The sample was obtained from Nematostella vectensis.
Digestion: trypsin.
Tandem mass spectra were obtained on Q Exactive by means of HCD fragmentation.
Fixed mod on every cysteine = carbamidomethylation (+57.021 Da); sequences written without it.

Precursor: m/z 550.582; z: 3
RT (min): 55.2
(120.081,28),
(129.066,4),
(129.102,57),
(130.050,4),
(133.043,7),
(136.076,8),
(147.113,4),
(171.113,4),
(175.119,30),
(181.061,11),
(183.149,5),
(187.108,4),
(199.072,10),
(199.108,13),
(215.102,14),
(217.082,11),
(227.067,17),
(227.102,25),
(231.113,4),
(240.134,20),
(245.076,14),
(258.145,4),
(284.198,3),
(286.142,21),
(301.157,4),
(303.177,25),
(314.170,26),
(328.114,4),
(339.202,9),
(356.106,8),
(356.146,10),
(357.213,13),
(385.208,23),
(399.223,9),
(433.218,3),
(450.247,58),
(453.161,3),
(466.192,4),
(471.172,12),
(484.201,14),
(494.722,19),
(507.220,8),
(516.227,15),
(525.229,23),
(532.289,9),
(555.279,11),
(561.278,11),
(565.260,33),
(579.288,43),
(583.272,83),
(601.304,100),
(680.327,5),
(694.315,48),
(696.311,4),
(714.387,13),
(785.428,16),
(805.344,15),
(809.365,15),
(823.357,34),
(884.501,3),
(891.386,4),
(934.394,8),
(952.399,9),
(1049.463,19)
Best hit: EDEKVPEEDEFQR
Probability correct: 99%
Modifications: none | Molecular formula: C69H104N18O29 | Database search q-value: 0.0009 | Species: Nematostella vectensis | Neutral mass: 1648.724 Da | Stretches of unproven order: E1-D2, E3-V5
Ion assignments:
120.081  Imm-F
175.119  y1
199.108  int PE-CO
217.082  a2
227.067  b2-H2O
227.102  int PE
240.134  int EK-H2O
245.076  b2
258.145  int EK
303.177  y2
339.202  int EKV-H2O
356.106  b3-H2O
356.146  int PEE
357.213  int EKV
433.218  y3-NH3
450.247  y3
471.172  int PEED
484.201  b4-H2O
516.227  y8-H2O++
525.229  y8++
561.278  y4-H2O
579.288  y4
583.272  b5-H2O
680.327  b6-H2O
694.315  y5
805.344  y6-H2O
809.365  b7-H2O
823.357  y6
934.394  y7-H2O
952.399  y7